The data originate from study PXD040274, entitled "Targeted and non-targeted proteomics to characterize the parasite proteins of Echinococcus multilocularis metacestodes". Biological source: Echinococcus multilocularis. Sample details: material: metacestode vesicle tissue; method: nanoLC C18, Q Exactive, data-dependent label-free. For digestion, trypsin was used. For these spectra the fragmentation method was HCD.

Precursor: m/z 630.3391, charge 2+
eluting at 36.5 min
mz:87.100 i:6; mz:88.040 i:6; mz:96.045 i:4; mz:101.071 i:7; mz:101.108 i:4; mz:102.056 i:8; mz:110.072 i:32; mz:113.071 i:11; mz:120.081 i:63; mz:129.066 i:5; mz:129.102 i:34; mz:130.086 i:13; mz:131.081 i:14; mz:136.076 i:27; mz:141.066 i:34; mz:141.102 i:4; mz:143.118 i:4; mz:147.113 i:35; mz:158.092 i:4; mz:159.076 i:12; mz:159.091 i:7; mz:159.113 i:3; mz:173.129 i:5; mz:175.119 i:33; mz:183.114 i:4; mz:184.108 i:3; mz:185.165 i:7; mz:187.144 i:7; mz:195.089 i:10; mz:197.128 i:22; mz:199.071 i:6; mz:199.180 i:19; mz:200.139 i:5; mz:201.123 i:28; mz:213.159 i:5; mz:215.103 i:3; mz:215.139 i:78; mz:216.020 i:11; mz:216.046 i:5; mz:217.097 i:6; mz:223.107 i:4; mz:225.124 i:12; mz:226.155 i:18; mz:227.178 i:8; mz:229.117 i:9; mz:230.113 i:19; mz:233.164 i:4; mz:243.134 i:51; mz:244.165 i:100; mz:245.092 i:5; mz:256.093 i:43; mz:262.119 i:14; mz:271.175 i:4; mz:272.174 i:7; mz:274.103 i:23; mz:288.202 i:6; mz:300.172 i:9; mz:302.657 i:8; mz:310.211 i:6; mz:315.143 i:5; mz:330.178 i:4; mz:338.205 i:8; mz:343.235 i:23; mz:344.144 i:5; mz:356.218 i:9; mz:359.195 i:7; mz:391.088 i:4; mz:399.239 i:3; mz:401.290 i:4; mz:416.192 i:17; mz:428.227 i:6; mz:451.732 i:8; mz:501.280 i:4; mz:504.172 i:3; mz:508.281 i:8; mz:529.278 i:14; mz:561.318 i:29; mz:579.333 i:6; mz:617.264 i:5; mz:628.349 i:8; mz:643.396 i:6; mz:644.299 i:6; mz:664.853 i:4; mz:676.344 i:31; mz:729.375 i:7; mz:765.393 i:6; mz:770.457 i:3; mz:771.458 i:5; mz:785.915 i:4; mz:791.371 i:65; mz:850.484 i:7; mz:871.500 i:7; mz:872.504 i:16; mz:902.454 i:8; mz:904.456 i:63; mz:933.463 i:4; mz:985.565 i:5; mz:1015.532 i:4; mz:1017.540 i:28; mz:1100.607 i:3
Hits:
#1 ELILDDC(+57.02)LIR: 99%
Precursor mass error: +3.6 ppm | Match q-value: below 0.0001 | From protein: Ran GTPase activating protein 1 (EmuJ_000100600, A0A087VY63) | Protein positions: 257-266 | Organism: Echinococcus multilocularis | Observed mass: 1258.664 Da | Order not fixed by the main ion series: E1-L2
Peak assignments:
* 215.139 = a2
* 791.371 = y6
* 904.456 = y7
* 243.134 = b2
* 175.119 = y1
* 676.344 = y5
* 561.318 = y4
* 1017.540 = y8
* 225.124 = b2-18
* 356.218 = b3
* 102.056 = a1
* 338.205 = b3-18
* 288.202 = y2
* 88.040 = imm. D
* 344.144 = internal-LDD
* 158.092 = y1-17
* 401.290 = y3
* 271.175 = y2-17
* 504.172 = internal-LDDC(+57.02)